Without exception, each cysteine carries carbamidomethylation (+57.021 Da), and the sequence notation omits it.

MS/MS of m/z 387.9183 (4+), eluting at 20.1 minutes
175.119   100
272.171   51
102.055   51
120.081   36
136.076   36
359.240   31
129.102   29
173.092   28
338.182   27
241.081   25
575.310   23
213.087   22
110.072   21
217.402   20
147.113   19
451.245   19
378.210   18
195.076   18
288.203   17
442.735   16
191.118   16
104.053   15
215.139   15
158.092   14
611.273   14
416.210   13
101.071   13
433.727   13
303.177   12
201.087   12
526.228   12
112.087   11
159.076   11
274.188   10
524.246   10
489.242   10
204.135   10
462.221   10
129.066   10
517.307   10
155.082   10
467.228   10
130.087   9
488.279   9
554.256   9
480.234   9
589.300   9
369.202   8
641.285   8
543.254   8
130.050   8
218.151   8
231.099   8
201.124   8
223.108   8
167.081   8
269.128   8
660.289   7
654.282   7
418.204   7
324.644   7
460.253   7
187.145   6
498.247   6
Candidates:
- AHHSSQEMSSEYR, probability 0.99
Precursor mass error: +1.2 ppm
Explained intensity: 31%
Species: Homo sapiens
Neutral mass: 1547.644 Da
Order taken from the database: A1-Q6, E7-M8
Marked peaks: 175.119: y1, 338.182: y2, 467.228: y3, 554.256: y4, 641.285: y5, 324.644: b6++, 158.092: y1-NH3, 101.071: Imm-Q, 102.055: Imm-E, 104.053: Imm-M, 110.072: Imm-H, 112.087: Imm-R-NH3, 136.076: Imm-Y

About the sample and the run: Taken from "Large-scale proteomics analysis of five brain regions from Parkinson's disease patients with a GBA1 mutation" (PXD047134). The sample was taken from Homo sapiens. Experimental condition: material: brain tissue; clinical group: idiopathic Parkinson's disease. Proteins were proteolysed with trypsin. Run on Q Exactive HF, fragmented with HCD.